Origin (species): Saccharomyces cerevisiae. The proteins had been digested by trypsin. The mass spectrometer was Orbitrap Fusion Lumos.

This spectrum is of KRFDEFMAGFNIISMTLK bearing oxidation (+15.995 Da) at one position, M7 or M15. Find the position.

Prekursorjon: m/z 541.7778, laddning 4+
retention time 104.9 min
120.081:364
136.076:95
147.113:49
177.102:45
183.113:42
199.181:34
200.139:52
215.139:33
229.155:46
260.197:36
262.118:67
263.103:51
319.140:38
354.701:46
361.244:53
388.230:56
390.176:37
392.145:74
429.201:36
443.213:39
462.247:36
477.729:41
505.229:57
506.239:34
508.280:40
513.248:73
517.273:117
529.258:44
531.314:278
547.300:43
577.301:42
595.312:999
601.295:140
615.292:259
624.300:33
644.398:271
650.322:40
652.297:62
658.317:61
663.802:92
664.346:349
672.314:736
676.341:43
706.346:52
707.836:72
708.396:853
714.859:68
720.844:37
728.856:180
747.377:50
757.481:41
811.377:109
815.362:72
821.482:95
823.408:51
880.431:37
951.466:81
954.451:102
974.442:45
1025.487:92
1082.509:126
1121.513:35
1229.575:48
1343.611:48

Site: M15. Peptide: KRFDEFMAGFNIISM(ox)TLK. M15 accounts for y5 at 595.312, b11++ at 672.314 and y6 at 708.396, which M7 cannot do.

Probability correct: 0.99
Peak identities: 147.113 -> y1 | 260.197 -> y2 | 361.244 -> y3 | 508.280 -> y4 | 595.312 -> y5 | 708.396 -> y6 | 354.701 -> y6++ | 821.482 -> y7 | 547.300 -> b4 | 676.341 -> b5 | 823.408 -> b6 | 954.451 -> b7 | 477.729 -> b7++ | 1025.487 -> b8 | 513.248 -> b8++ | 1082.509 -> b9 | 1229.575 -> b10 | 615.292 -> b10++ | 1343.611 -> b11 | 672.314 -> b11++ | 728.856 -> b12++ | 531.314 -> y5-CH4SO | 577.301 -> y5-H2O | 644.398 -> y6-CH4SO | 757.481 -> y7-CH4SO | 663.802 -> b11-NH3++ | 215.139 -> TL internal | 262.118 -> FN internal | 319.140 -> GFN internal | 390.176 -> AGFN internal | 120.081 -> Imm-F
Another precursor seems to contribute: FDEIFYM(ox)FENVR, 3+, precursor 542.58. Ions: 263.103 -> b2 | 388.230 -> y3 | 392.145 -> b3 | 505.229 -> b4 | 517.273 -> y4 | 652.297 -> b5 | 811.377 -> y6 | 815.362 -> b6 | 974.442 -> y7 | 1121.513 -> y8